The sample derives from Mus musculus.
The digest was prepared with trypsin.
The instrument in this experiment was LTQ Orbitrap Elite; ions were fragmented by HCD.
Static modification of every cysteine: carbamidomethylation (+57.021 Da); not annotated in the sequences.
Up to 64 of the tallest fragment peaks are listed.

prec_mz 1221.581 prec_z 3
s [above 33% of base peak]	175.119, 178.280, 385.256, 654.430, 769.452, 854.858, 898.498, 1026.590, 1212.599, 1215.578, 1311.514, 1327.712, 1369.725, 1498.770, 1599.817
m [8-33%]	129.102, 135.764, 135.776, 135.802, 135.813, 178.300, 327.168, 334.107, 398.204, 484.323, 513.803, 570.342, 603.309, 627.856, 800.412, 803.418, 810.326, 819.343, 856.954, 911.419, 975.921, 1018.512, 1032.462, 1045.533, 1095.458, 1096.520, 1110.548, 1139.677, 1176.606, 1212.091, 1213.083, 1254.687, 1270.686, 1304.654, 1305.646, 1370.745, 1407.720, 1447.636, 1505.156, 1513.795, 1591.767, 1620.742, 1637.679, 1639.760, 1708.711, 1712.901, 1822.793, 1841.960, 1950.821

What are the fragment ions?
654.430  y(6)
385.256  y(3)
1311.514  b(11)
1026.590  y(9)
1599.817  y(14)
854.858  b(15)++
898.498  y(8)
1369.725  y(12)
1215.578  precursor-H2O+++
769.452  y(7)
1498.770  y(13)
175.119  y(1)
1505.156  b(26)++
856.954  y(15)++
570.342  y(10)++
1139.677  y(10)
1712.901  y(15)
484.323  y(4)
513.803  y(9)++
1254.687  y(11)
800.412  y(14)++
1637.679  b(14)
1110.548  y(29)+++
1176.606  y(21)++
327.168  internal PTQ
819.343  b(14)++
810.326  b(14)-H2O++
334.107  b(3)
1639.760  b(29)++
975.921  b(17)++
1950.821  b(17)
1447.636  b(25)++
627.856  y(11)++
1032.462  b(18)++
1708.711  b(15)
398.204  internal PTQA
1841.960  y(16)
1591.767  y(28)++

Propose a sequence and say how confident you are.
{"SMDFEEAERSEPTQALELTEDDIKEDGIVPLR": "99%"}